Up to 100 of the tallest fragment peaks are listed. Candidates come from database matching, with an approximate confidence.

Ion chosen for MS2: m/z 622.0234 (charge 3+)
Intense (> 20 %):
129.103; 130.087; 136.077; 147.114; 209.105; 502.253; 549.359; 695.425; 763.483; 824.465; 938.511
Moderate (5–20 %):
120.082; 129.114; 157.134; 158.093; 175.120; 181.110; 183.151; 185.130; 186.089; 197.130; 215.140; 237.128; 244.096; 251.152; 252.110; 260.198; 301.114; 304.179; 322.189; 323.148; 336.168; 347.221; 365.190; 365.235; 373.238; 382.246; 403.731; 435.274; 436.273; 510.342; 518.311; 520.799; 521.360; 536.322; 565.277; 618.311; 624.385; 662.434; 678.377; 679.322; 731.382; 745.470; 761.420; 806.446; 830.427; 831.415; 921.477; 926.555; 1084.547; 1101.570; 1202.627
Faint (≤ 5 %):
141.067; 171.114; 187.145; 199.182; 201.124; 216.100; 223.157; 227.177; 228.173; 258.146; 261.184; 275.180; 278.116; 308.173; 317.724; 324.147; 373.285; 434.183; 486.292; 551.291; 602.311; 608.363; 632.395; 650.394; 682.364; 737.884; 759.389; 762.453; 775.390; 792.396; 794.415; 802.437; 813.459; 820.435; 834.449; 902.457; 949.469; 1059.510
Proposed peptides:
1) KVHAILTYNEANHLIK	0.99
Theoretical neutral mass: 1863.0367 Da | Precursor mass error: +6.3 ppm | Bonds covered: 14 of 15 | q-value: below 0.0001 | Observed mass: 1863.048 Da | Order not fixed by the main ion series: K1-V2
Fragment matches: y1-H2O (129.103) | y1-NH3 (130.087) | imm. Y (136.077) | y1 (147.114) | internal-AI-CO (157.134) | internal-AN-CO (158.093) | internal-HA-CO (181.110) | internal-AI (185.130) | internal-AN (186.089) | y3++ (187.145) | internal-LT-H2O (197.130) | internal-IL-CO (199.182) | internal-HA (209.105) | internal-LT (215.140) | internal-NE-CO (216.100) | internal-HL-CO (223.157) | internal-IL (227.177) | b2 (228.173) | internal-NE (244.096) | internal-HL (251.152) | internal-NH (252.110) | y2 (260.198) | b5++ (275.180) | internal-YN (278.116) | y5-NH3++ (304.179) | internal-VHA (308.173) | internal-HAI (322.189) | internal-ANH (323.148) | b3-H2O (347.221) | b3 (365.235) | b7-H2O++ (373.238) | y3 (373.285) | b7++ (382.246) | y7-H2O++ (403.731) | internal-HAIL (435.274) | b4 (436.273) | y4 (510.342) | b9++ (520.799) | a5 (521.360) | b5 (549.359) | y9++ (551.291) | y5 (624.385) | b6 (662.434) | y6 (695.425) | b13-NH3++ (737.884) | b7-H2O (745.470) | b7 (763.483) | b14-NH3++ (794.415) | y7-H2O (806.446) | y7 (824.465) | y8-NH3 (921.477) | b8 (926.555) | y8 (938.511) | y9-NH3 (1084.547) | y9 (1101.570) | y10 (1202.627)

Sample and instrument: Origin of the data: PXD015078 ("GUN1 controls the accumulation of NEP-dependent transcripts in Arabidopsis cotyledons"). The sample material stems from Arabidopsis thaliana. Sample details: strain: Col-0; genotype: wild type; material: seedlings (cotyledons); treatment: lincomycin; time: 6 days after sowing; extract: soluble protein fraction. Proteins were digested with trypsin. Instrument of acquisition: Q Exactive.